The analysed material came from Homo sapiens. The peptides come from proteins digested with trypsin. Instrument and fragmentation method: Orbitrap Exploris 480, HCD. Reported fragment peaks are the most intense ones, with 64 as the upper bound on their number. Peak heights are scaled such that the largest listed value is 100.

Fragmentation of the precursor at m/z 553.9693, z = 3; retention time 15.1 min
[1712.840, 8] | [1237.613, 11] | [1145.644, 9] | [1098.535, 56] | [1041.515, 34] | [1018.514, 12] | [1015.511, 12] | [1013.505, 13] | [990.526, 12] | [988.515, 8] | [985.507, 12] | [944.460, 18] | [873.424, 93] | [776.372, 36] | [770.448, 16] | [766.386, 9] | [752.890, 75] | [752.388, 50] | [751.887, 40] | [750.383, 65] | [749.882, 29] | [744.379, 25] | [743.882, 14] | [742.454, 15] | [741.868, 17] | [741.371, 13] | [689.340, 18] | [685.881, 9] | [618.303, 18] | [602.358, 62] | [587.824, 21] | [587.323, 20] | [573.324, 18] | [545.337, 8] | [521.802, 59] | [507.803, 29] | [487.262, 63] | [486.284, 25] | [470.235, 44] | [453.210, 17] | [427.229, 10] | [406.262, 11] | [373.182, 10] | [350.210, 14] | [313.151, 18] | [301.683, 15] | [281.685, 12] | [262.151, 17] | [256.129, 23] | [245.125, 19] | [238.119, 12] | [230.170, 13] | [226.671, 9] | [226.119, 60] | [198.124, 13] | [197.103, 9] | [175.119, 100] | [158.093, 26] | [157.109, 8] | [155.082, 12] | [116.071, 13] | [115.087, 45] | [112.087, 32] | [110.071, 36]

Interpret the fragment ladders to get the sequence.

The precursor, m/z 553.9693 with charge state 3+, has neutral mass 1658.886 Da.

y ions in order from the C-terminus, measured from water plus a proton (19.018):
y1 175.119: +156.101 = R
y2 262.151: +87.032 = S
y4 487.262: +225.111 = a gap, perhaps P + Q
y5 618.303: +131.041 = M
y6 689.340: +71.037 = A
y7 776.372: +87.032 = S
y8 873.424: +97.052 = P
y9 944.460: +71.036 = A
y10 1041.515: +97.055 = P
y11 1098.535: +57.020 = G
Between the last y ion and the whole peptide (MH+): 561.36 = a gap, perhaps R + T, after taking off the terminal +304.21

Result: (561.36 Da)GPAPSAM(225.111 Da)SR, incomplete where a mass is shown.

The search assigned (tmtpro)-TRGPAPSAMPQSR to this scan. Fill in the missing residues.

561.36: (tmtpro)-TR, 561.356 by calculation
225.111: PQ, 225.111 by calculation
Total: 1658.885 Da calculated, 1658.886 Da from the precursor.

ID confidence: secure
Fragment annotation:
- 175.12: y(1)
- 873.42: y(8)
- 487.26: y(4)
- 602.36: b(3)-NH3
- 226.12: int(PQ)
- 521.80: b(8)²⁺
- 1098.54: y(11)
- 470.24: y(4)-NH3
- 776.37: y(7)
- 1041.52: y(10)
- 112.09: immonium R-NH3
- 158.09: y(1)-NH3
- 486.28: b(7)²⁺
- 256.13: int(APS)
- 587.82: b(9)²⁺+i
- 587.32: b(9)²⁺
- 245.13: y(2)-NH3
- 313.15: int(PQS)
- 689.34: y(6)
- 618.30: y(5)
- 944.46: y(9)
- 262.15: y(2)
- 770.45: b(5)-NH3
- 301.68: b(3)-NH3²⁺
- 350.21: b(4)-NH3²⁺
- 198.12: int(PQ-CO)
- 155.08: int(GP)
- 281.69: b(2)²⁺
- 238.12: int(APS-H2O)
- 1237.61: y(12)-NH3
- 406.26: b(1)
- 373.18: y(3)-NH3
- 157.11: y(1)-H2O
- 545.34: b(2)-NH3